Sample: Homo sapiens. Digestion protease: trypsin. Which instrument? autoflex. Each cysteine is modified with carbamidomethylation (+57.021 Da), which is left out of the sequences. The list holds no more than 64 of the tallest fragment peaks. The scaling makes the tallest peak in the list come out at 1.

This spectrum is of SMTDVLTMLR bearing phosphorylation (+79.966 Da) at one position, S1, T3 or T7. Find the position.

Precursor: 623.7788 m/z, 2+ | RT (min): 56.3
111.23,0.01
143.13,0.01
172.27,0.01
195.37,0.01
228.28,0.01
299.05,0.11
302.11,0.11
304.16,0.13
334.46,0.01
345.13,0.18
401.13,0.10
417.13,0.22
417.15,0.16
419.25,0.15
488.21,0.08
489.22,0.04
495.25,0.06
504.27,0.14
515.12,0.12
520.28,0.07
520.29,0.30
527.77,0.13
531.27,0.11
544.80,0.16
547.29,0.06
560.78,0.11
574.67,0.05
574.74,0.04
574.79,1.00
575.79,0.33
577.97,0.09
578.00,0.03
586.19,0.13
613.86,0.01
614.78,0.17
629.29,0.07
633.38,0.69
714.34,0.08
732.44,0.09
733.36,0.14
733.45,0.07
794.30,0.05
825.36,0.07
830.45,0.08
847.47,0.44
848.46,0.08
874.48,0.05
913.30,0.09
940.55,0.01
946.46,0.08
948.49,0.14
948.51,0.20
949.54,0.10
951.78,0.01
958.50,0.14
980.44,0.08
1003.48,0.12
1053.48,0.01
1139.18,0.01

S1, not T3, is consistent with b2 at 299.05 and y8 at 948.51. A fit to y4 at 520.29, y5 at 633.38 and y7 at 847.47 is obtained with S1 and not with T7. The peptide is S[+79.9663]MTDVLTMLR; the site is S1.

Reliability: very strong
Annotation:
299.05 b2
417.15 b4-H3PO4
419.25 y3
515.12 b4
520.29 y4
531.27 y9-H2O²⁺
574.79 prec-H3PO4²⁺
614.78 prec-H2O²⁺
629.29 b6-H3PO4
633.38 y5
732.44 y6
830.45 y7-NH3
847.47 y7
948.51 y8